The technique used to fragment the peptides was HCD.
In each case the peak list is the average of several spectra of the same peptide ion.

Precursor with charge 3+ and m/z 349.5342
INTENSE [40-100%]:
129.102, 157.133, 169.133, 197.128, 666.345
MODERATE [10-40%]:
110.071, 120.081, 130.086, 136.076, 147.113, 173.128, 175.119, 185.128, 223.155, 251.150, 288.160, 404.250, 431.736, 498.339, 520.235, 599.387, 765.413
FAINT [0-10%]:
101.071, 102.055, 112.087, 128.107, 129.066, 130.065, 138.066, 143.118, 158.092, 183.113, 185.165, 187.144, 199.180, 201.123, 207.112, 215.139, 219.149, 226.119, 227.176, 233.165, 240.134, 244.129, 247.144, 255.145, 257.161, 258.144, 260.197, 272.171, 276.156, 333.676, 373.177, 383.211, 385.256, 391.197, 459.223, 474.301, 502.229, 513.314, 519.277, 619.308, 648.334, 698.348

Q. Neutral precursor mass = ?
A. Neutral mass: 1045.581 Da; formula: (m/z − 1.00728) × 3.

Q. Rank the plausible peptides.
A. ALPVFDKEK
Match probability: 99%

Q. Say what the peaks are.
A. 102.06 imm E | 120.08 imm F | 129.10 y1-H2O | 130.09 y1-NH3 | 147.11 y1 | 157.13 a2 | 185.13 b2 | 258.14 y2-H2O | 276.16 y2 | 288.16 y7(3+) | 333.68 y5(2+) | 373.18 int(DKE) | 383.21 y6(2+) | 391.20 int(FDK) | 404.25 y3 | 431.74 y7(2+) | 459.22 int(PVFD) | 519.28 y4 | 520.24 int(FDKE) | 648.33 y5-H2O | 666.35 y5 | 765.41 y6